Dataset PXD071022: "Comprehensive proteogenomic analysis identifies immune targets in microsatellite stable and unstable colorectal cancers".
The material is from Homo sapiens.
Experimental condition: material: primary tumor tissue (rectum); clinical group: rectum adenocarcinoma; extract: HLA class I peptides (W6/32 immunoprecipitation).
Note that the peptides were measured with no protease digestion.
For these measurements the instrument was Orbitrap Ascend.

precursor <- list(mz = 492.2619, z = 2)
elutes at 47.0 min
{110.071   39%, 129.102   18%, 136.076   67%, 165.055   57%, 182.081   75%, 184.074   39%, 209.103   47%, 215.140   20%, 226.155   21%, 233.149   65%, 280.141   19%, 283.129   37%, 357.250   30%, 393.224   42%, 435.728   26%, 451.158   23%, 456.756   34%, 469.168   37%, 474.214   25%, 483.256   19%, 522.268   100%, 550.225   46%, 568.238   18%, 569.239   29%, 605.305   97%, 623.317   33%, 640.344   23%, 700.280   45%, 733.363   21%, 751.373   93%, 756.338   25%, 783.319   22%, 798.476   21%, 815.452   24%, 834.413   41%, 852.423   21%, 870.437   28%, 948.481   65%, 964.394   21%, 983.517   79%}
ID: HAALETQTL (confidence 99%)
Modifications: none
Chemical formula: C42H70N12O15
Backbone bonds with an ion: 7 of 8
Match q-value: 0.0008
Species: Homo sapiens
Stretches of unproven order: H1-A2
Interpreted peaks: {"110.071": "Imm-H", "209.103": "b2", "215.140": "y2-H2O", "233.149": "y2", "280.141": "b3", "393.224": "b4", "483.256": "precursor-H2O^2", "522.268": "b5", "605.305": "b6-H2O", "623.317": "b6", "733.363": "b7-H2O", "751.373": "b7", "834.413": "b8-H2O", "852.423": "b8", "983.517": "precursor"}